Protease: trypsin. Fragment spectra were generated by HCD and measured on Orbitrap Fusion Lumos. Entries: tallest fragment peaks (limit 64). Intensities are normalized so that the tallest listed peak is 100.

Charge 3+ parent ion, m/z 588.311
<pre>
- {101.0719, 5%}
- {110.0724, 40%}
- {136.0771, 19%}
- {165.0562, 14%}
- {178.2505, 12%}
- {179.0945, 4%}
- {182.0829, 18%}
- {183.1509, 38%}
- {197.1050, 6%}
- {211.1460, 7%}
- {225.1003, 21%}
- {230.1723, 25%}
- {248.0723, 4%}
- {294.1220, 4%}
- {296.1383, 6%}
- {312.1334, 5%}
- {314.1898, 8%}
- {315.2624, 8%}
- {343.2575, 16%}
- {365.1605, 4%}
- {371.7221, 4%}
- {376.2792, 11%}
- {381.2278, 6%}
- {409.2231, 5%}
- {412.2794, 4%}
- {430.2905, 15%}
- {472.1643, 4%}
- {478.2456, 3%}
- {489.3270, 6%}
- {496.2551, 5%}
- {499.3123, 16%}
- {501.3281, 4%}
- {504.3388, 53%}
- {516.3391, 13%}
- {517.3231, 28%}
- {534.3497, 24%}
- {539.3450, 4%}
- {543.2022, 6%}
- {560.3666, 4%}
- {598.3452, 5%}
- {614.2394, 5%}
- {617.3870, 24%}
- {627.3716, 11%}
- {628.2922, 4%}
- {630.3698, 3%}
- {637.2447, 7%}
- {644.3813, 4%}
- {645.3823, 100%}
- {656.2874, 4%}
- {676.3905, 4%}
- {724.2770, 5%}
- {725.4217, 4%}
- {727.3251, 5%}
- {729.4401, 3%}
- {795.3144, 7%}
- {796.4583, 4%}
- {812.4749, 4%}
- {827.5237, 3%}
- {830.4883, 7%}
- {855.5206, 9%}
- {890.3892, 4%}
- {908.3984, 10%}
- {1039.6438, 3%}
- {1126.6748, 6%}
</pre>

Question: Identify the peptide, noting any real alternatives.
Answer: [TMT6plex]-LSSQPILASHSC[Carbamidomethyl]AY (confidence 0.99)

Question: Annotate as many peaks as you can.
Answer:
imm Q	101.0719
imm H	110.0724
imm Y	136.0771
y1	182.0829
int PI-CO	183.1509
int SH-CO	197.1050
int PI	211.1460
int SH	225.1003
cleaved tag	230.1723
int SC[Carbamidomethyl]	248.0723
int SHS-H2O	294.1220
int ASH	296.1383
int SHS	312.1334
a1	315.2624
b1	343.2575
int LASH	409.2231
b2-H2O	412.2794
b2	430.2905
int SHSC[Carbamidomethyl]	472.1643
a3	489.3270
b3-H2O	499.3123
b3	517.3231
a4	617.3870
b4-H2O	627.3716
y5	637.2447
b4	645.3823
y6	724.2770
y7	795.3144
a6	827.5237
b6	855.5206
y8-H2O	890.3892
y8	908.3984
b8	1039.6438
b9	1126.6748